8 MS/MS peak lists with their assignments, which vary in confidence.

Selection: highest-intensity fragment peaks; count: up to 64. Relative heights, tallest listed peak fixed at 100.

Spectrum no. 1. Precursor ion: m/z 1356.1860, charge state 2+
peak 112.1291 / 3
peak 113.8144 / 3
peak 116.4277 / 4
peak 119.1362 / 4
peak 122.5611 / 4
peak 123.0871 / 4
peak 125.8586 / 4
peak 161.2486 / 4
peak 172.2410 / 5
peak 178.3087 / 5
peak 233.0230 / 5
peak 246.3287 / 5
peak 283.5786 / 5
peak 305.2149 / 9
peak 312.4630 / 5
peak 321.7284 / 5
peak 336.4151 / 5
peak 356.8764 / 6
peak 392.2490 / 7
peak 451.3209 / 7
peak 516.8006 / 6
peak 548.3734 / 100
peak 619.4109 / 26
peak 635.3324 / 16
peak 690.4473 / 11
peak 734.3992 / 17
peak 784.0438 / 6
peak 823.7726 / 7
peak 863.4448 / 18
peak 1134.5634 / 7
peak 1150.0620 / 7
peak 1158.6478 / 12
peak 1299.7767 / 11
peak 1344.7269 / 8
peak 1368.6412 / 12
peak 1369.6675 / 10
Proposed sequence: (tmtpro)-SNEVETSTTN(deam)GQPDQQAAPK(tmtpro)
How sure: good, 85%
Next best: other - speculative, 15%
Marked peaks: 305.2149 whole tag | 392.2490 b1 | 451.3209 y1 | 548.3734 y2 | 619.4109 y3 | 635.3324 b3 | 690.4473 y4 | 734.3992 b4 | 863.4448 b5 | 1134.5634 b8-H2O | 1158.6478 y8 | 1368.6412 b10

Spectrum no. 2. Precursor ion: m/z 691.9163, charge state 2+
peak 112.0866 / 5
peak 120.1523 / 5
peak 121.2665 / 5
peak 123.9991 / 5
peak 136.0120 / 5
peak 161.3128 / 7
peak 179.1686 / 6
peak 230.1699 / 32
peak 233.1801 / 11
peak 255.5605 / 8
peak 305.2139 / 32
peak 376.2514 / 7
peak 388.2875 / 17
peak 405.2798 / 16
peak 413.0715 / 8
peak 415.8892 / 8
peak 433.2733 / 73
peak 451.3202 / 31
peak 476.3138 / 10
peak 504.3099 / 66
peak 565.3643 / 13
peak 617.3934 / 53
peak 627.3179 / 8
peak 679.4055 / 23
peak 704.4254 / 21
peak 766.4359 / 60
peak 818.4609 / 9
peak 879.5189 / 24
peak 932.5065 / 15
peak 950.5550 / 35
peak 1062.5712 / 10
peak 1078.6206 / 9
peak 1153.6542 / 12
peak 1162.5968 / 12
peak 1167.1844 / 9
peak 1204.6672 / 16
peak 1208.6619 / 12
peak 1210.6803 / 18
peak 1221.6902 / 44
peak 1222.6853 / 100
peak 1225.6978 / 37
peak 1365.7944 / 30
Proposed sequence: (tmtpro)-QAISNNK(tmtpro)
How sure: firm, 99%
Marked peaks: 305.2139 whole tag | 405.2798 a1 | 433.2733 b1 | 451.3202 y1 | 476.3138 a2 | 504.3099 b2 | 565.3643 y2 | 617.3934 b3 | 679.4055 y3 | 704.4254 b4 | 766.4359 y4 | 818.4609 b5 | 879.5189 y5 | 932.5065 b6 | 950.5550 y6

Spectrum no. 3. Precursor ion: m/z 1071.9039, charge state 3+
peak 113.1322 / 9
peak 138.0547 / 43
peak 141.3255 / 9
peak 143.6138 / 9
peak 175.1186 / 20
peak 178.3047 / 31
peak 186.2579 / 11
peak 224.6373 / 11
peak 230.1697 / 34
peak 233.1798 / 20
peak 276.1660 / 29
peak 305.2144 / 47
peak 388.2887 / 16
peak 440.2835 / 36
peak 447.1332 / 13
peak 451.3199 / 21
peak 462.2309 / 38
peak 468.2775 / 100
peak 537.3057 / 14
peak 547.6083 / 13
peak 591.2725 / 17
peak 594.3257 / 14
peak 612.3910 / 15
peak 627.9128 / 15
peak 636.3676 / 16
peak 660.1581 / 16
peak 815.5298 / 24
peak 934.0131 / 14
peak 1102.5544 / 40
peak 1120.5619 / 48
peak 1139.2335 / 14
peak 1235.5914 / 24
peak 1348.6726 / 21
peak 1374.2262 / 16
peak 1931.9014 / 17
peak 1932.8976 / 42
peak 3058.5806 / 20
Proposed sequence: (tmtpro)-YPALTK(tmtpro)PENQDIDW(ox)TLLEGETR
How sure: speculative, 35%
Next best: other - fair, 65%
Marked peaks: 175.1186 y1 | 276.1660 y2 | 305.2144 whole tag | 440.2835 a1 | 462.2309 y4 | 468.2775 b1 | 591.2725 y5 | 636.3676 b3 | 815.5298 int PALTK(tmtpro) | 1102.5544 y9-H2O | 1120.5619 y9 | 1235.5914 y10 | 1348.6726 y11 | 1931.9014 y16

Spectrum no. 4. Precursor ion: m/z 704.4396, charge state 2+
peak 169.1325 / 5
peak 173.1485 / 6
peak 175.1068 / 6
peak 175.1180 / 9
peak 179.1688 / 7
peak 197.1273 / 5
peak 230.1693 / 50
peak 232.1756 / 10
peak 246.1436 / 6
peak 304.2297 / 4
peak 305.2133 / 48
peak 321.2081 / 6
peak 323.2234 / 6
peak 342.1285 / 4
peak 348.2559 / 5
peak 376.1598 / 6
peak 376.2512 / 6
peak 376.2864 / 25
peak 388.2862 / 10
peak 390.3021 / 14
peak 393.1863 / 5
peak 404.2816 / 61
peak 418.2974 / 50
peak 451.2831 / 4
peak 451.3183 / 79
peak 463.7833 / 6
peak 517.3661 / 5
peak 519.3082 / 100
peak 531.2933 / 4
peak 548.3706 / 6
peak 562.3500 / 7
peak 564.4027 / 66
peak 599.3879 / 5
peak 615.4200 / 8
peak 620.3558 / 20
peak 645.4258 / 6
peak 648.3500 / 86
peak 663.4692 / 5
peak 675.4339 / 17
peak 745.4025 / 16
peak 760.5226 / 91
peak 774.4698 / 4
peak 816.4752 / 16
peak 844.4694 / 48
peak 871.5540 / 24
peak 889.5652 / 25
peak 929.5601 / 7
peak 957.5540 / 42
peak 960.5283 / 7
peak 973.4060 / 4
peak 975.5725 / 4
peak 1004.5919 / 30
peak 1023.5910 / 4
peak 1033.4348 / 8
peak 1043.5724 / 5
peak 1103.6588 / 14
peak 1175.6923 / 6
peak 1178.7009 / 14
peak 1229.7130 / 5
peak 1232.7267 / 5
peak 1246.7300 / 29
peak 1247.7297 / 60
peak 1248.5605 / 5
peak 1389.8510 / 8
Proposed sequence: (tmtpro)-VDEPVLK(tmtpro)
How sure: firm, 99%
Marked peaks: 169.1325 int PV-CO | 197.1273 int PV | 305.2133 whole tag | 342.1285 int DEP | 376.2864 a1 | 404.2816 b1 | 451.3183 y1 | 519.3082 b2 | 564.4027 y2 | 620.3558 a3 | 648.3500 b3 | 663.4692 y3 | 745.4025 b4 | 760.5226 y4 | 816.4752 a5 | 844.4694 b5 | 871.5540 y5-H2O | 889.5652 y5 | 929.5601 a6 | 957.5540 b6 | 1004.5919 y6

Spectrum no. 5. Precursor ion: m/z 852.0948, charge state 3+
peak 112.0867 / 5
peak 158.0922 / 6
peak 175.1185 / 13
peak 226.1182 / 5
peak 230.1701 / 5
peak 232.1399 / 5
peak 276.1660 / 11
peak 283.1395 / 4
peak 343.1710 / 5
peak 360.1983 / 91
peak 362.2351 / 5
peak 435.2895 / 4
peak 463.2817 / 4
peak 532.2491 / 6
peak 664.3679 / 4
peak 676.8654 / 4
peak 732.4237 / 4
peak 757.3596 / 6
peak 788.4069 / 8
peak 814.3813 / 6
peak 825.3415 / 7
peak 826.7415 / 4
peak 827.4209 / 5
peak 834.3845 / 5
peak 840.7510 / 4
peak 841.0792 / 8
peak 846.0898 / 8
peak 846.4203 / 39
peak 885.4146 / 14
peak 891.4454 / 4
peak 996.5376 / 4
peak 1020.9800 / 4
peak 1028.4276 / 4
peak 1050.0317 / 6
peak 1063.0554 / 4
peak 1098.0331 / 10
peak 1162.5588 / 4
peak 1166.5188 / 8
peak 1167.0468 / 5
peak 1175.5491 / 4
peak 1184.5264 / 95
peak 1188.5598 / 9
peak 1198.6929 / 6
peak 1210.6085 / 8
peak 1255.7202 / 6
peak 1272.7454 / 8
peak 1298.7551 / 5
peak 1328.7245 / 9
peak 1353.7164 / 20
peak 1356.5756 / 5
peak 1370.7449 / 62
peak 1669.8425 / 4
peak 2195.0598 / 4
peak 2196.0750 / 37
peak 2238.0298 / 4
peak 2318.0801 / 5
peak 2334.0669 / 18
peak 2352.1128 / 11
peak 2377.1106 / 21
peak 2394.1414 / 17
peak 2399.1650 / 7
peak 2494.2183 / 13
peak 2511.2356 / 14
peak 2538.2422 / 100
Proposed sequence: (tmtpro)-GTP(ox)GVRGPRGDP(ox)GEAGPQGDQGR
How sure: fair, 70%
Next best: other - speculative, 30%
Marked peaks: 112.0867 imm(R-NH3) | 158.0922 y1-NH3 | 175.1185 y1 | 226.1182 int PQ | 232.1399 y2 | 283.1395 int GPQ | 343.1710 y3-NH3 | 360.1983 y3 | 362.2351 b1 | 435.2895 a2 | 463.2817 b2 | 532.2491 y5 | 676.8654 b11-H2O(2+) | 732.4237 b5 | 757.3596 y7 | 814.3813 y8 | 846.0898 precursor-H2O(3+) | 846.4203 precursor-NH3(3+) | 885.4146 y9 | 1098.0331 b20(2+) | 1166.5188 y12-H2O | 1184.5264 y12 | 1198.6929 b9 | 1255.7202 b10 | 1353.7164 b11-NH3 | 1356.5756 y14 | 1370.7449 b11 | 1669.8425 b14 | 2195.0598 b20

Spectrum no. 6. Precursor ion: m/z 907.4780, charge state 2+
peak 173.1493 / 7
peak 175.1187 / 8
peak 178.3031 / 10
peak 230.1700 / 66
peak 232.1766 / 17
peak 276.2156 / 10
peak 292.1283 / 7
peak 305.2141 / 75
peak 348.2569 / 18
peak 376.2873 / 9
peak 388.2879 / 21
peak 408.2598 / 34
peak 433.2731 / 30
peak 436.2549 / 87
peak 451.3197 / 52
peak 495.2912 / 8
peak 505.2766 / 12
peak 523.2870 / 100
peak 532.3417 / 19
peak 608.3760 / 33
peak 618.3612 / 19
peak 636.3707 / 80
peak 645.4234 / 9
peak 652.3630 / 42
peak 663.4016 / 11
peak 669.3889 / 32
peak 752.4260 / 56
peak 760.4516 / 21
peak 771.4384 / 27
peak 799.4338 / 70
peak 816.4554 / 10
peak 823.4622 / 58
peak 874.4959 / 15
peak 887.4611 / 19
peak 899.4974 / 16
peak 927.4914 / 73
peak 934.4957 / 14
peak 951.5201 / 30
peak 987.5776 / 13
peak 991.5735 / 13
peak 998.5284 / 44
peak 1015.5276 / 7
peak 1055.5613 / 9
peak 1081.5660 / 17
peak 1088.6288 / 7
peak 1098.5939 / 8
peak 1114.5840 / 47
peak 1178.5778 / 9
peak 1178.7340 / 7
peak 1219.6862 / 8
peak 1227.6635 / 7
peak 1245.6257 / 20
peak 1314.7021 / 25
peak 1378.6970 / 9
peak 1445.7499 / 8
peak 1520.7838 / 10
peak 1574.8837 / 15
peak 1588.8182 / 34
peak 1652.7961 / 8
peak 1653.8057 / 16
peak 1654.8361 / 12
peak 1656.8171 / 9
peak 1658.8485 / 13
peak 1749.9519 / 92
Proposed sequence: (tmtpro)-MSIYQAM(ox)W(diox)K(tmtpro)
How sure: good, 90%
Marked peaks: 292.1283 int YQ | 305.2141 whole tag | 408.2598 a1 | 436.2549 b1 | 451.3197 y1 | 495.2912 a2 | 505.2766 b2-H2O | 523.2870 b2 | 608.3760 a3 | 618.3612 b3-H2O | 636.3707 b3 | 652.3630 y2-NH3 | 669.3889 y2 | 752.4260 y3-CH4SO | 771.4384 a4 | 799.4338 b4 | 823.4622 y4-CH4SO | 887.4611 y4 | 899.4974 a5 | 927.4914 b5 | 951.5201 y5-CH4SO | 998.5284 b6 | 1015.5276 y5 | 1081.5660 b7-CH4SO | 1114.5840 y6-CH4SO | 1178.5778 y6 | 1227.6635 y7-CH4SO | 1314.7021 y8-CH4SO | 1378.6970 y8

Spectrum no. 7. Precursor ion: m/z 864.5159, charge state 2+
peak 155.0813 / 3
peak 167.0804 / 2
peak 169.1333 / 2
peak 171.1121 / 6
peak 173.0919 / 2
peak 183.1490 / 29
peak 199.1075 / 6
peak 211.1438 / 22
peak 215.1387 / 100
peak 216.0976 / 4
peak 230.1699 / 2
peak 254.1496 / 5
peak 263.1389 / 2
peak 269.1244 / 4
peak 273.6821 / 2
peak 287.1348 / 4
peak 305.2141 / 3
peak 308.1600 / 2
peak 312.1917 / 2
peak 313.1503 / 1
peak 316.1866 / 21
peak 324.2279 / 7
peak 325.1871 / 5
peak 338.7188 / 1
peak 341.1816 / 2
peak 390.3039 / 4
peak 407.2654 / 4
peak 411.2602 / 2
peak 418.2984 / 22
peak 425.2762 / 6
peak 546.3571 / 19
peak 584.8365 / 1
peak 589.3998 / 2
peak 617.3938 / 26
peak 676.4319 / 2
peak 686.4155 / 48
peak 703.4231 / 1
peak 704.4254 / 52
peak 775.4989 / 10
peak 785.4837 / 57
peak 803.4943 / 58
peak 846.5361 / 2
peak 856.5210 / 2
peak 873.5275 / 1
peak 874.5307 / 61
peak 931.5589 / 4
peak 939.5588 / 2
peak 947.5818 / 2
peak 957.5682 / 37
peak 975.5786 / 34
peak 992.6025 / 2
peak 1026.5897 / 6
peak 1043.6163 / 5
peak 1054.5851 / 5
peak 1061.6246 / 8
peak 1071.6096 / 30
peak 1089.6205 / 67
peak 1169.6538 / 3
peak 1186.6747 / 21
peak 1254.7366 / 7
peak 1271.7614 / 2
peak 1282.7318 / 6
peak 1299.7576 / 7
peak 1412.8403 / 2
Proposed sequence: (tmtpro)-IQASVATNPIITPV
How sure: firm, 99%
Marked peaks: 155.0813 int AT-H2O | 171.1121 int VA | 173.0919 int AT | 183.1490 int PI-CO | 199.1075 int TP | 211.1438 int PI | 215.1387 y2 | 216.0976 int TN | 269.1244 int QAS-H2O | 287.1348 int QAS | 305.2141 whole tag | 312.1917 int ITP | 313.1503 int TNP | 316.1866 y3 | 324.2279 int PII | 325.1871 int NPI | 390.3039 a1 | 411.2602 y4-H2O | 418.2984 b1 | 425.2762 int PIIT | 546.3571 b2 | 589.3998 a3 | 617.3938 b3 | 676.4319 a4 | 686.4155 b4-H2O | 704.4254 b4 | 775.4989 a5 | 785.4837 b5-H2O | 803.4943 b5 | 846.5361 a6 | 856.5210 b6-H2O | 874.5307 b6 | 947.5818 a7 | 957.5682 b7-H2O | 975.5786 b7 | 1061.6246 a8 | 1071.6096 b8-H2O | 1089.6205 b8 | 1169.6538 b9-NH3 | 1186.6747 b9 | 1271.7614 a10 | 1282.7318 b10-NH3 | 1299.7576 b10 | 1412.8403 b11

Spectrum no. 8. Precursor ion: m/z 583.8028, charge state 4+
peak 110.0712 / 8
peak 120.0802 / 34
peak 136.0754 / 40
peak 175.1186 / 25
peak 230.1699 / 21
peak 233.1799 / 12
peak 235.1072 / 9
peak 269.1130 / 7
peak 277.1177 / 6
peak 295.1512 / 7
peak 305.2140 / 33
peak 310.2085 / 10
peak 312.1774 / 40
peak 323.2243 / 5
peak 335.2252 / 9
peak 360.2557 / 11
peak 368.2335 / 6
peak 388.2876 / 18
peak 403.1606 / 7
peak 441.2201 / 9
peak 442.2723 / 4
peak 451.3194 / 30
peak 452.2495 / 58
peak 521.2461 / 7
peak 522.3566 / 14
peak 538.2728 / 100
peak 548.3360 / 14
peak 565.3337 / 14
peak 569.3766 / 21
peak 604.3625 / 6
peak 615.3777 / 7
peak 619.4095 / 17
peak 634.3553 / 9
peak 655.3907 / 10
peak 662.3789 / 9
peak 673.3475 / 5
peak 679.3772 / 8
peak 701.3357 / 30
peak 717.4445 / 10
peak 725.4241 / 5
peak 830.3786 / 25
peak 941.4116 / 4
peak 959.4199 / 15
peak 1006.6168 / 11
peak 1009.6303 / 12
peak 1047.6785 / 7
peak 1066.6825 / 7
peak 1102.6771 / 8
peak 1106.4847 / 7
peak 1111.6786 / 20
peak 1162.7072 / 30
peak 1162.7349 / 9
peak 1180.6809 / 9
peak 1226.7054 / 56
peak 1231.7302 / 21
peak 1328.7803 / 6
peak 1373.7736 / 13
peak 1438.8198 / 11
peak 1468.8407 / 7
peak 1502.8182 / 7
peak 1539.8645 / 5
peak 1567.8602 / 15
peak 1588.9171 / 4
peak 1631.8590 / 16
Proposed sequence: (tmtpro)-M(ox)INK(tmtpro)DFEEYPEHR
How sure: firm, 99%
Marked peaks: 110.0712 imm(H) | 120.0802 imm(F) | 136.0754 imm(Y) | 175.1186 y1 | 277.1177 int FE | 295.1512 y2-NH3 | 305.2140 whole tag | 312.1774 y2 | 441.2201 y3 | 452.2495 b1 | 521.2461 y4-NH3 | 538.2728 y4 | 548.3360 int K(tmtpro)D | 565.3337 b2 | 615.3777 b3-CH4SO | 662.3789 int NK(tmtpro)D | 679.3772 b3 | 701.3357 y5 | 830.3786 y6 | 941.4116 y7-H2O | 959.4199 y7 | 1047.6785 b4-CH4SO | 1106.4847 y8 | 1111.6786 b4 | 1162.7072 b5-CH4SO | 1226.7054 b5 | 1373.7736 b6 | 1438.8198 b7-CH4SO | 1502.8182 b7 | 1567.8602 b8-CH4SO | 1631.8590 b8

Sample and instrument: Source species: Mus musculus. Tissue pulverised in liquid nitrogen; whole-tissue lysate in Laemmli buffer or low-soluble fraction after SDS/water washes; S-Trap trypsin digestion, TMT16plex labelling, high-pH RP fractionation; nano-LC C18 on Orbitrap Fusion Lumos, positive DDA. The proteins had been digested by trypsin. Data acquired on Orbitrap Fusion Lumos.